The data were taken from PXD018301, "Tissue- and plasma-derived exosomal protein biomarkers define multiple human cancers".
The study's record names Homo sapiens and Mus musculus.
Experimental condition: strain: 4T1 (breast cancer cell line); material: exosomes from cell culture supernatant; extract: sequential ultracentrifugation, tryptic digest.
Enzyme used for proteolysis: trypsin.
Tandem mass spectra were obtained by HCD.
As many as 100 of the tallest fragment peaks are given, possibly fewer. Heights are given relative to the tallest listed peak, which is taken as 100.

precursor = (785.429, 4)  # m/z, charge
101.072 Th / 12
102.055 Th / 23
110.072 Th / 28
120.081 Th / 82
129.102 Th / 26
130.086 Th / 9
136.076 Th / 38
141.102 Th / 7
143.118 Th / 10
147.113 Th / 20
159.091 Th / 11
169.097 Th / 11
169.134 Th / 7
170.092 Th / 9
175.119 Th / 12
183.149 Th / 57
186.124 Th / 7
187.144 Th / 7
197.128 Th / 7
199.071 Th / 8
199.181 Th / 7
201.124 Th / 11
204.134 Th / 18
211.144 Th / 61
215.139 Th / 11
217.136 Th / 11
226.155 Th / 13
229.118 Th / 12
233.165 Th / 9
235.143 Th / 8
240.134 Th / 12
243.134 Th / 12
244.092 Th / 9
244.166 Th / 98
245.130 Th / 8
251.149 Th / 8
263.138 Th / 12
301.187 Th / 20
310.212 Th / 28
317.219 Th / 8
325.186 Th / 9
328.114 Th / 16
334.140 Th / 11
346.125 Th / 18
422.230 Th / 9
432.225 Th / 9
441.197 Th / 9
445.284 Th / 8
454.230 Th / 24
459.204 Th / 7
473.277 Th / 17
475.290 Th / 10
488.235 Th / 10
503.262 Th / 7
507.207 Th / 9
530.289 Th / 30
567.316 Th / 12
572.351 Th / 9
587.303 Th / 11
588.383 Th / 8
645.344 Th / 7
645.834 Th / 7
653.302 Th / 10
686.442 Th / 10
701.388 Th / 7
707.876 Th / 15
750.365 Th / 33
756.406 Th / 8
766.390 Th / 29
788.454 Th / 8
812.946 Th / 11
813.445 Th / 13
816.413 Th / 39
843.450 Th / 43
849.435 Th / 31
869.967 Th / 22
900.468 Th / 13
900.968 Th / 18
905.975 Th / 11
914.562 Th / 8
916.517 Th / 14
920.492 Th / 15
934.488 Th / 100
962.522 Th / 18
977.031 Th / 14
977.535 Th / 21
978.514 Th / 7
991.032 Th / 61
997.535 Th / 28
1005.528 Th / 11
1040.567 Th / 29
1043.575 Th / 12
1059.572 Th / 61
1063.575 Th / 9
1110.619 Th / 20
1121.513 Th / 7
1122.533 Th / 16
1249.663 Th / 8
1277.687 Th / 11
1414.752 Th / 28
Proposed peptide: [+57.0215]-FRIVLLDESFHPLNELVPLVYVEDPK
Reliability: 25%
Could also be: FRIVLLD[+57.0215]ESFHPLNELVPLVYVEDPK - 5%; FRIVLLDE[+57.0215]SFHPLNELVPLVYVEDPK - 5%; none of these - 65%
Precursor neutral mass: 3137.687 Da
Interpreted peaks, taking the likeliest candidate:
- immonium E, 102.055
- immonium H, 110.072
- immonium F, 120.081
- y1-H2O, 129.102
- y1-NH3, 130.086
- immonium Y, 136.076
- y1, 147.113
- int VP-CO, 169.134
- int PL-CO, 183.149
- int VP, 197.128
- int LD-CO, 201.124
- int PL, 211.144
- int EL-CO, 215.139
- y2-H2O, 226.155
- int LD, 229.118
- int VY-CO, 235.143
- int EL, 243.134
- int NE, 244.092
- y2, 244.166
- int VY, 263.138
- int LVP, 310.212
- int PLN, 325.186
- int VEDP, 441.197
- int PLNE, 454.230
- int PLVY, 473.277
- int LVYV, 475.290
- y4, 488.235
- int YVED, 507.207
- y9 2+, 530.289
- int PLNEL, 567.316
- y5, 587.303
- int PLVYVE, 701.388
- b11 2+, 707.876
- y6, 750.365
- b12 2+, 756.406
- b13 2+, 812.946
- b13 2+ iso1, 813.445
- y7, 849.435
- b14 2+, 869.967
- b15 2+, 934.488
- y8, 962.522
- b16 2+, 991.032
- b17 2+, 1040.567
- y9, 1059.572
- b10, 1277.687
- b11, 1414.752